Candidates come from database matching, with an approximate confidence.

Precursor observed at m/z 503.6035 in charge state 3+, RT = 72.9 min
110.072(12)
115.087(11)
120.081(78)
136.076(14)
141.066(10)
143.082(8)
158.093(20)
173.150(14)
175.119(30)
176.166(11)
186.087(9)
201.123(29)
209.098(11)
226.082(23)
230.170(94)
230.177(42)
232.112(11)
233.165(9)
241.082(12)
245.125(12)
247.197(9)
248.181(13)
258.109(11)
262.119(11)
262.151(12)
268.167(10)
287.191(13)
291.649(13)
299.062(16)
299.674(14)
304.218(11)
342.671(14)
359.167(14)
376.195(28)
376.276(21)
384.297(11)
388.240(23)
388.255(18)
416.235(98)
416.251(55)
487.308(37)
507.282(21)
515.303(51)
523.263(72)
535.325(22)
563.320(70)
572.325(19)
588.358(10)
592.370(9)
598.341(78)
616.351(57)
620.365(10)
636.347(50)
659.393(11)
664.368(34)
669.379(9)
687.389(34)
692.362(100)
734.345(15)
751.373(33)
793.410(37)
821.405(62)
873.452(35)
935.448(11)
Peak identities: 175.119 is y1 +R, 262.151 is y2 +S, 376.195 is y3 +N, 523.263 is y4 +F, 636.347 is y5 +L, 751.373 is y6 +D, 287.191 is b1 +(tmt)-G, 416.235 is b2 +E, 515.303 is b3 +V, 616.351 is b4 +T, 687.389 is b5 +A, 873.452 is b7 +AD, 158.093 is y1-NH3, 245.125 is y2-NH3, 359.167 is y3-NH3, 734.345 is y6-NH3, 598.341 is b4-H2O, 669.379 is b5-H2O, 388.240 is a2, 487.308 is a3, 588.358 is a4, 659.393 is a5, 115.087 is internal AA-CO, 143.082 is internal AA, 201.123 is internal VT, 258.109 is internal AAD, 262.119 is internal FN, 120.081 is Imm-F, 230.170 is intact tag
What it could be:
1) (tmt)-GEVTAADLFNSR	99%
Modified residues: a TMT 6/10/11-plex tag on the N-terminus
Elemental formula: C62[13C]4H106N17[15N]O22
Calculated monoisotopic mass: 1507.7834 Da
Share of listed intensity explained: 56%
Protein match: Epiplakin (EPPK1, P58107)
Species: Homo sapiens
Neutral mass: 1507.789 Da

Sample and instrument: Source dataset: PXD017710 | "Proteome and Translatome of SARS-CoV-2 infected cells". Species sampled: Homo sapiens. Experimental condition: run type: fraction series; material: cells; fraction: 4. Proteolysis was carried out with trypsin. Measured on Q Exactive HF (HCD).